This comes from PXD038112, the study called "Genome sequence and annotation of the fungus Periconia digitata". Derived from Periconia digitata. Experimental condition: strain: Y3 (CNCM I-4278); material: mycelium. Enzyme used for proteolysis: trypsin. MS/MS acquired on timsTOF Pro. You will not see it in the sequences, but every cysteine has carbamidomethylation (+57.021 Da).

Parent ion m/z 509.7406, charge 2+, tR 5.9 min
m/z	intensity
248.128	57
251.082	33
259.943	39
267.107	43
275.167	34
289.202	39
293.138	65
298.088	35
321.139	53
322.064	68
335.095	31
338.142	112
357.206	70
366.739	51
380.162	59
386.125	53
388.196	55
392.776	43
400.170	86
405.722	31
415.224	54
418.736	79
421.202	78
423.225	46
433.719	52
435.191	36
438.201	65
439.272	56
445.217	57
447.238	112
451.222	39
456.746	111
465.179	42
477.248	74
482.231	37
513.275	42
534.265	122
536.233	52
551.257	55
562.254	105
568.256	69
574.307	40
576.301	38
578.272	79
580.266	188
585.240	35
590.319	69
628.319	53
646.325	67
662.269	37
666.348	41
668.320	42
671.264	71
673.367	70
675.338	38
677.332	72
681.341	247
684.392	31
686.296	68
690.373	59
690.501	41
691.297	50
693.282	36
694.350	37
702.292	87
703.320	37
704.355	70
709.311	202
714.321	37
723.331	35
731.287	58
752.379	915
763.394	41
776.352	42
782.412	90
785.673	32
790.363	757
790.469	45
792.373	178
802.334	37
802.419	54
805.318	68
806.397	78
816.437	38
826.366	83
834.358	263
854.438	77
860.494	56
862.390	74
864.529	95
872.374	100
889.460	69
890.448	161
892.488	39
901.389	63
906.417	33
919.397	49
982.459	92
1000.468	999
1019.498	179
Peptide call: EHALEEYK [very strong, 99%]
Modified residues: none
Formula: C45H67N11O16
Monoisotopic mass: 1017.4767 Da
Share of listed intensity explained: 24%
Backbone bonds with an ion: 7 of 7
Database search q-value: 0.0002
Precursor neutral mass: 1017.467 Da
Order not shown by the fragments: none
Interpreted peaks:
267.107	b2
338.142	b3
421.202	y3-18
445.217	y7^2
451.222	b4
562.254	b5-18
568.256	y4
580.266	b5
681.341	y5
691.297	b6-18
709.311	b6
752.379	y6
872.374	b7